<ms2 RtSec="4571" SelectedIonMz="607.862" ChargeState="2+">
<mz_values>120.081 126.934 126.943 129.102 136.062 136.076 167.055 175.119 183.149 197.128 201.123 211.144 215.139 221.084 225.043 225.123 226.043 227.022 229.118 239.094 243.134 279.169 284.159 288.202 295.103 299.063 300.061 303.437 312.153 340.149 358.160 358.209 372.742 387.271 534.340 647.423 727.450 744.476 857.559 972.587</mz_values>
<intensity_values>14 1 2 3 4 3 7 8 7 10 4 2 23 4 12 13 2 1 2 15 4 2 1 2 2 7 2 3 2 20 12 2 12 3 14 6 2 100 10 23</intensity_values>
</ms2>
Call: ELDLPIFVLR
Chance of being right: 99%
Modified residues: none
Elemental formula: C58H95N13O15
Monoisotopic mass: 1213.7071 Da
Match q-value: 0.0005
Source protein: Membrane-associated guanylate kinase, WW and PDZ domain-containing protein 2 (Magi2, A0A2B4S4V3)
Position in protein: 1184-1193
Organism: Stylophora pistillata
Ion assignments: 120.081 (F immonium), 175.119 (y1), 183.149 (internal LP-CO), 201.123 (internal LD-CO), 211.144 (internal LP), 215.139 (a2), 225.123 (b2-H2O), 229.118 (internal LD), 243.134 (b2), 288.202 (y2), 340.149 (b3-H2O), 358.160 (b3), 372.742 (y6++), 387.271 (y3), 534.340 (y4), 647.423 (y5), 727.450 (y6-NH3), 744.476 (y6), 857.559 (y7), 972.587 (y8)

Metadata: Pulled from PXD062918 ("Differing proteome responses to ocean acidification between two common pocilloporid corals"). In terms of species, the sample is from Stylophora pistillata. Conditions of this sample: material: whole body tissue; treatment: seawater pCO2 ~940 ppm; time: 62 days; medium: seawater at 28 C; method: Q Exactive HF, label-free. Proteolysis: trypsin. Frag. method: HCD.